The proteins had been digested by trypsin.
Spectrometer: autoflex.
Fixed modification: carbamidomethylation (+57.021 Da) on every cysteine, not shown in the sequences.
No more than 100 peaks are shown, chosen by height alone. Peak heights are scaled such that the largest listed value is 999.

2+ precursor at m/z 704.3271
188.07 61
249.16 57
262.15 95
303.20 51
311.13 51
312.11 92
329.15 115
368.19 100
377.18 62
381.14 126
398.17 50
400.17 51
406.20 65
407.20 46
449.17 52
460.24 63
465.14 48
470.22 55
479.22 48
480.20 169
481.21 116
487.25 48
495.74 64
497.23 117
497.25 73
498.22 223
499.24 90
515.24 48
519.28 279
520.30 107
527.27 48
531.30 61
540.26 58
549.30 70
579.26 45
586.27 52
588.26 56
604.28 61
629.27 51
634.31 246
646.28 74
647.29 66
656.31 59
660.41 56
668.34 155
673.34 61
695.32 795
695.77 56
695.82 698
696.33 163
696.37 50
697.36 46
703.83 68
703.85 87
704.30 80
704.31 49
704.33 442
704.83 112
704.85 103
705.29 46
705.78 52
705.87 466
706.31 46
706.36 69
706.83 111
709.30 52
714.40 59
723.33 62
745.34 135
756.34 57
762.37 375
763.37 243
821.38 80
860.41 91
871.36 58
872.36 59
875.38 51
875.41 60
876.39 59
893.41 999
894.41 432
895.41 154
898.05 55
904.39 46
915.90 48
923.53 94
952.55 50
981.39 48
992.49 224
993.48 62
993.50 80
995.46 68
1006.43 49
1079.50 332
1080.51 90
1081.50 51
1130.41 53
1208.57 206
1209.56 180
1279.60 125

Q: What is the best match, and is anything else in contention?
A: {"QAESVMQDLGSSR": "very high"}

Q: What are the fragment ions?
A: y8 at 893.41 | p-H2O^2+ at 695.32 | p-H2O^2+ M+1 at 695.82 | y8 M+1 at 894.41 | y7 at 762.37 | y10 at 1079.50 | y5 at 519.28 | y6 at 634.31 | y7 M+1 at 763.37 | y9 at 992.49 | b5-NH3 at 498.22 | y11 at 1208.57 | p-H2O^2+ M+2 at 696.33 | y8 M+2 at 895.41 | y7-NH3 at 745.34 | y12 at 1279.60 | b5-H2O at 497.23 | b3 at 329.15 | y2 at 262.15 | b3-NH3 at 312.11 | y10 M+1 at 1080.51 | b6 at 646.28 | y4 at 406.20 | y8-H2O at 875.41 | b8-NH3 at 872.36 | y8-NH3 at 876.39 | b8-H2O at 871.36 | y10^2+ at 540.26 | b7-H2O at 756.34 | b6-NH3 at 629.27 | b3-H2O at 311.13 | b4-H2O at 398.17 | b5 at 515.24

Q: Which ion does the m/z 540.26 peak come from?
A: m/z 540.26 is labelled y10^2+, which refers to the last 10 residues (SVMQDLGSSR), charge 2+.

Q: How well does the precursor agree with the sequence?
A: Against the calculated m/z of 704.3303, the error is -4.5 ppm.

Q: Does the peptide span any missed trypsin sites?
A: None present.

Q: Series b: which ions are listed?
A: b3, b5 and b6.